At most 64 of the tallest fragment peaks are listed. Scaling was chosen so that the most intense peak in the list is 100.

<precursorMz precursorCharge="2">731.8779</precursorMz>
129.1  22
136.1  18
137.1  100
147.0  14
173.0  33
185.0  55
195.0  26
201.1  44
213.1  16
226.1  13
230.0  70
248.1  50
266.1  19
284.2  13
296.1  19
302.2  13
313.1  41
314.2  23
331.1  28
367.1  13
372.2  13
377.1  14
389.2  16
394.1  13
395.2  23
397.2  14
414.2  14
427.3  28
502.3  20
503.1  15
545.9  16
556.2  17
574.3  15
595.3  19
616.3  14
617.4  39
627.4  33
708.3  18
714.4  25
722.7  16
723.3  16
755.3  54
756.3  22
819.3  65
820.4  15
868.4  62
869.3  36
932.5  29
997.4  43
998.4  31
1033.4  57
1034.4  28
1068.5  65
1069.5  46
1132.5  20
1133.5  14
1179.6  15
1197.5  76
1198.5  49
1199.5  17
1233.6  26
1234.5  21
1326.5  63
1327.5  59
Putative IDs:
* K[+8.0142]EEAEIQAELER[+10.0083]	confident
Formula: C48[13C]12H101N11[15N]6O24 | Theoretical neutral mass: 1461.7430 Da | Error: -1.2 ppm | Share of listed intensity explained: 56% | Bonds covered: 11 of 11 | Stretches of unproven order: none
Fragment annotation: {"1197.5": "y10+", "819.3": "b7-NH3+", "1068.5": "y9+", "1326.5": "y11+", "868.4": "y7+", "1327.5": "y11+ iso1", "185.0": "y1+", "755.3": "y6+", "248.1": "b2-H2O+", "1198.5": "y10+ iso1", "1069.5": "y9+ iso1", "997.4": "y8+", "869.3": "y7+ iso1", "627.4": "y5+", "998.4": "y8+ iso1", "427.3": "y3+", "314.2": "y2+", "395.2": "b3+", "756.3": "y6+ iso1", "1132.5": "b10-NH3+", "595.3": "b5+", "296.1": "y2-H2O+", "266.1": "b2+", "708.3": "b6+", "556.2": "y4+", "722.7": "p-H2O++", "820.4": "b7-NH3+ iso1", "1179.6": "y10-H2O+", "377.1": "b3-H2O+", "1133.5": "b10-NH3+ iso1", "367.1": "a3+"}

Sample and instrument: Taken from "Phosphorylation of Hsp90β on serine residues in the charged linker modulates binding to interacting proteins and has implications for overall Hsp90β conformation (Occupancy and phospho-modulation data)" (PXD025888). Sample source (organism): Homo sapiens. MS used: Orbitrap Fusion. MS2 resolution: low (0.5 m/z tolerance).